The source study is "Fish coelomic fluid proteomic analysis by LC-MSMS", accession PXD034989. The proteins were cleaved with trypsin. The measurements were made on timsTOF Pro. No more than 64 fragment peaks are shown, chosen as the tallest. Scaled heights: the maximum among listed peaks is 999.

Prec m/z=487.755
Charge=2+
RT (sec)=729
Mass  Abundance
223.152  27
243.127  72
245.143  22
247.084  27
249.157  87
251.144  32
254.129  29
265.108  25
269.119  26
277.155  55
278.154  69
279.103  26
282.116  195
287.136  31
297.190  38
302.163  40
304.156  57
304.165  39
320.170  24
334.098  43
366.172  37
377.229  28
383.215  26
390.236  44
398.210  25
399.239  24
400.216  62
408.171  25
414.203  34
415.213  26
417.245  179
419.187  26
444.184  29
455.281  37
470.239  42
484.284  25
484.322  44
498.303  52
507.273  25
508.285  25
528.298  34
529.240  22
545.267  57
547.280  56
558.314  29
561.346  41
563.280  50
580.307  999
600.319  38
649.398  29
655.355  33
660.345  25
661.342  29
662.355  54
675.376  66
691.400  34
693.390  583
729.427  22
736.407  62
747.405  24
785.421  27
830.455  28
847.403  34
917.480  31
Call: GSHLYLER (99%)
Modifications: none; Formula: C43H67N13O13; Calculated monoisotopic mass: 973.4981 Da; Matched intensity: 59%; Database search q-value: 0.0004; Precursor neutral mass: 973.495 Da
Interpreted peaks: 249.157 [int. LY-CO], 277.155 [int. LY], 282.116 [b3], 287.136 [y2-NH3], 304.165 [y2], 390.236 [int. LYL], 399.239 [y3-H2O], 400.216 [y3-NH3], 417.245 [y3], 563.280 [y4-NH3], 580.307 [y4], 675.376 [y5-H2O], 693.390 [y5], 830.455 [y6], 917.480 [y7]